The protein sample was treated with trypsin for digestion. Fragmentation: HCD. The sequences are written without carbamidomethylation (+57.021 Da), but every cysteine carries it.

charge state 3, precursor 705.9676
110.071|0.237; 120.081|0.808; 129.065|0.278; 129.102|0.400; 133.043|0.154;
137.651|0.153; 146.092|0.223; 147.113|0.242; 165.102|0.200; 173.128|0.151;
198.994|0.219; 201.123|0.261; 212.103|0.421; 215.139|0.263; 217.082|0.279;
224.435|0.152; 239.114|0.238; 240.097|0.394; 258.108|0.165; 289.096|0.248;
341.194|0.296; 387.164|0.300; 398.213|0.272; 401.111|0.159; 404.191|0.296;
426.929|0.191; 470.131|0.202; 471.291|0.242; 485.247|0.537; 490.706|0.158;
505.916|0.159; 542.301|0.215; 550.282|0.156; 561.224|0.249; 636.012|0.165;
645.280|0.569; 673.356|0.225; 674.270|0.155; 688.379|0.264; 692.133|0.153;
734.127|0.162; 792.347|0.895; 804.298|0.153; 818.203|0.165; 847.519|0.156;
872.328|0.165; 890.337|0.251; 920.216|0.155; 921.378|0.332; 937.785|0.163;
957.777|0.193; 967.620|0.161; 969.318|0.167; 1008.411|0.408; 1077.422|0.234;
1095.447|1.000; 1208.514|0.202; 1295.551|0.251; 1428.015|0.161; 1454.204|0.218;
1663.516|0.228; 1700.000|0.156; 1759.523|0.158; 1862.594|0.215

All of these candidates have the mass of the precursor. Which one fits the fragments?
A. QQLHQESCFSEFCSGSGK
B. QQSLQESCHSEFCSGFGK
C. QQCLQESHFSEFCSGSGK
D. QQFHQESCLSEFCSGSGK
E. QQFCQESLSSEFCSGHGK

Answer: E
Matched fragment ions of the b and y series: 1 for A, 1 for B, 1 for C, 2 for D and 12 for E.

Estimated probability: 99%
Interpreted peaks: imm. H at 110.071; imm. F at 120.081; y1-H2O at 129.102; imm. C(cam) at 133.043; y1 at 147.113; internal-SL-CO at 173.128; internal-SL at 201.123; internal-ES at 217.082; b2-H2O at 239.114; b2-NH3 at 240.097; internal-QE at 258.108; internal-CQ at 289.096; y3 at 341.194; b3-NH3 at 387.164; y4 at 398.213; b3 at 404.191; y5 at 485.247; y6 at 645.280; b5-H2O at 674.270; y7 at 792.347; b6-NH3 at 804.298; b7-H2O at 890.337; y8 at 921.378; y9 at 1008.411; y10-H2O at 1077.422; y10 at 1095.447; y11 at 1208.514; y12 at 1295.551